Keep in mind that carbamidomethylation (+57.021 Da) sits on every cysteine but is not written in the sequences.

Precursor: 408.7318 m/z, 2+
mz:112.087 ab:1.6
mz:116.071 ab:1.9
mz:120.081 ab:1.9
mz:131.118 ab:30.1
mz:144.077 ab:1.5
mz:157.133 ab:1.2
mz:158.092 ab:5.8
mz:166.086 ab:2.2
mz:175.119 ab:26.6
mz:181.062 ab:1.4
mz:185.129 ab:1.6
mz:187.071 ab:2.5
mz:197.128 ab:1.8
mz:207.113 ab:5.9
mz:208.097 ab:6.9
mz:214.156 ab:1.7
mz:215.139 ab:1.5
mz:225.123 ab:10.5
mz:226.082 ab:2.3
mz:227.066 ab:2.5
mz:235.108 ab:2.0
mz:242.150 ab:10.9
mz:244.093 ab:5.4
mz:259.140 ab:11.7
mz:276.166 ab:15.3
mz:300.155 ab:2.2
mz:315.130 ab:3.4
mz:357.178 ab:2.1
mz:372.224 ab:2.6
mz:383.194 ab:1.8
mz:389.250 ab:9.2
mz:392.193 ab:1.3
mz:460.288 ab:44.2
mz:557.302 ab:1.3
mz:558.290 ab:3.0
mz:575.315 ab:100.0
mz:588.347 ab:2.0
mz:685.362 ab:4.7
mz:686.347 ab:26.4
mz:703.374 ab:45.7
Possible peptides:
  IQDALTR, probability 99%
Mods: none
Precursor error: -1.3 ppm
Explained intensity: 84%
Backbone bonds with an ion: 6 of 6
Source protein: Band 7 protein (SEA0027, Q54704)
Organism: Synechococcus elongatus
Measured neutral mass: 815.449 Da
Peak labels: [(112.087, "immonium R-NH3"), (157.133, "int. AL-CO"), (158.092, "y1-NH3"), (175.119, "y1"), (185.129, "int. AL"), (187.071, "int. DA"), (197.128, "int. LT-H2O"), (214.156, "a2"), (215.139, "int. LT"), (225.123, "b2-NH3"), (242.150, "b2"), (244.093, "int. QD"), (259.140, "y2-NH3"), (276.166, "y2"), (300.155, "int. DAL"), (315.130, "int. QDA"), (357.178, "b3"), (372.224, "y3-NH3"), (389.250, "y3"), (460.288, "y4"), (557.302, "y5-H2O"), (558.290, "y5-NH3"), (575.315, "y5"), (685.362, "y6-H2O"), (686.347, "y6-NH3"), (703.374, "y6")]

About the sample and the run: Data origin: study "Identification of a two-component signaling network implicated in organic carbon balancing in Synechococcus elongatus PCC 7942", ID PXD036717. In terms of species, the sample is from Synechococcus elongatus PCC 7942 = FACHB-805. Conditions of this sample: strain: PCC 7942; material: cells; genotype: sucrose export strain (CscB-SPS); extract: streptavidin-enriched biotinylated proteins; comparison: ManS-APEX2 bait versus parent strain without fusion. The digesting enzyme was trypsin. MS instrument: Q Exactive. Fragments with a clear isotope pattern were recalculated as singly charged ions.